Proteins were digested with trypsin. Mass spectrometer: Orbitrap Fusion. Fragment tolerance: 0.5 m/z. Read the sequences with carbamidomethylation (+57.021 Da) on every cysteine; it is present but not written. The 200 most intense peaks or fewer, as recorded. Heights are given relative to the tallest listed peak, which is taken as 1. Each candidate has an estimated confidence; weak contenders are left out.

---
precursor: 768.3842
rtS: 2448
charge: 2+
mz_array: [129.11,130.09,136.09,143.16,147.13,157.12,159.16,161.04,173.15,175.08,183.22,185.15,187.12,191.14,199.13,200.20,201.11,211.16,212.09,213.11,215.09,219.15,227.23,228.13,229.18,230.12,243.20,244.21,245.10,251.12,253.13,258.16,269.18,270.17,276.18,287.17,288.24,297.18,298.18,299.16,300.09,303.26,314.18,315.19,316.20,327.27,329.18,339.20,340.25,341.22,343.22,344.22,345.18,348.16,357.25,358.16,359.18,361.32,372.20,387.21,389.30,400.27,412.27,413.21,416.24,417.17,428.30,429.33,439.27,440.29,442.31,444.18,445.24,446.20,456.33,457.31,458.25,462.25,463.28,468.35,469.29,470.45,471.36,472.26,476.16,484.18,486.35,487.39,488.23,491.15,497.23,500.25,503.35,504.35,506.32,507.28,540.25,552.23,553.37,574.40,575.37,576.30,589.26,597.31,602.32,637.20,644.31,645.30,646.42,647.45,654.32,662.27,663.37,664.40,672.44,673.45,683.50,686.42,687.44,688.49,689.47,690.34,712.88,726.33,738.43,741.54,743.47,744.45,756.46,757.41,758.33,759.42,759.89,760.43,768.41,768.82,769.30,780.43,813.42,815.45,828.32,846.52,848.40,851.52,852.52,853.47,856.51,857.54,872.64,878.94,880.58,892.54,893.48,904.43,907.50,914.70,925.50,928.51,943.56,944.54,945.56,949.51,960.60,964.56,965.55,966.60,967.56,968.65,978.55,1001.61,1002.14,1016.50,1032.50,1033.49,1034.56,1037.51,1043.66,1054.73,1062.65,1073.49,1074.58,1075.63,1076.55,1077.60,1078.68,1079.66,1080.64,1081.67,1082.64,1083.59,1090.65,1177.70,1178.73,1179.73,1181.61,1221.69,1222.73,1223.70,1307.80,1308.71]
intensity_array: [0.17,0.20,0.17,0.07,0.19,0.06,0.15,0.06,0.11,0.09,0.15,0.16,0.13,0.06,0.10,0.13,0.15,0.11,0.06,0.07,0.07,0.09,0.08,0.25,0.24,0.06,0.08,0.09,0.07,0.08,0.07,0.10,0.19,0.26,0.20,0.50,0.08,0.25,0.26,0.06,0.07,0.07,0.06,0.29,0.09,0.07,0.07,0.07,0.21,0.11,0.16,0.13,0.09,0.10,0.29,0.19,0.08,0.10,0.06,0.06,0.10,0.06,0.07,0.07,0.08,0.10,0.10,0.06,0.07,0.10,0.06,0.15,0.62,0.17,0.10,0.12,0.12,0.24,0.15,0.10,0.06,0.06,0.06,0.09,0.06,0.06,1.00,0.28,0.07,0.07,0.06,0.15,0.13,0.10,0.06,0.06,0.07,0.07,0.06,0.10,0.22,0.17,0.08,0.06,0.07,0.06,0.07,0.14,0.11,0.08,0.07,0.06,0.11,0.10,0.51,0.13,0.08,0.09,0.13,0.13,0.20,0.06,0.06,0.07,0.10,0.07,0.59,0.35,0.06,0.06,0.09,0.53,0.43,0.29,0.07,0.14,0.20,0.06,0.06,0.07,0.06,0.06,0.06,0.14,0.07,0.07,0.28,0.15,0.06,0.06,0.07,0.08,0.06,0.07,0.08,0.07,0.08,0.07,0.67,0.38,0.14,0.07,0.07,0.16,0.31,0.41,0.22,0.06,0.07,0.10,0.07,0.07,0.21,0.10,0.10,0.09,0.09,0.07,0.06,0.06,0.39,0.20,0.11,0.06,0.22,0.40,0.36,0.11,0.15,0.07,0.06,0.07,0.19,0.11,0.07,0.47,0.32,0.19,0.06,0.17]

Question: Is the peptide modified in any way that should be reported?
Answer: No, none to report.

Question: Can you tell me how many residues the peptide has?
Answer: Residue count: 13.

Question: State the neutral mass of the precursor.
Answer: The expression (m/z − 1.00728) × 2 evaluates to 1534.754 Da.

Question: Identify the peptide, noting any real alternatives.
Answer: QWFMSIAGEPLEK (0.99)

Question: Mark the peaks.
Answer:
486.35: y4
943.56: y9
445.24: b3-NH3
743.47: y7
759.42: precursor-H2O(2+)
672.44: y6
287.17: a2
1221.69: y11
1074.58: y10
944.54: y9 13C
744.45: y7 13C
1222.73: y11 13C
315.19: b2
487.39: y4 13C
856.51: y8
298.18: b2-NH3
297.18: b2-H2O
462.25: b3
575.37: b4-H2O
1032.50: b9-H2O
130.09: y1-NH3
276.18: y2
1075.63: y10 13C
147.13: y1
446.20: b3-NH3 13C
129.11: y1-H2O
857.54: y8 13C
159.16: imm W
444.18: b3-H2O
673.45: y6 13C
663.37: b5-NH3
389.30: y3
468.35: y4-H2O
258.16: y2-H2O
472.26: y9(2+)
925.50: y9-H2O
904.43: b8-NH3
846.52: b7-H2O
662.27: b5-H2O

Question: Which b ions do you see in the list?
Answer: b2 and b3.

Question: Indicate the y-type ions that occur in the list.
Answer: y1, y2, y3, y4, y6, y7, y8, y9, y10 and y11.

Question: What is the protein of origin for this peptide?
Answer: dolichyl-phosphooligosaccharide-protein glycotransferase (Nmar_0075, A9A114), residues 603 to 615.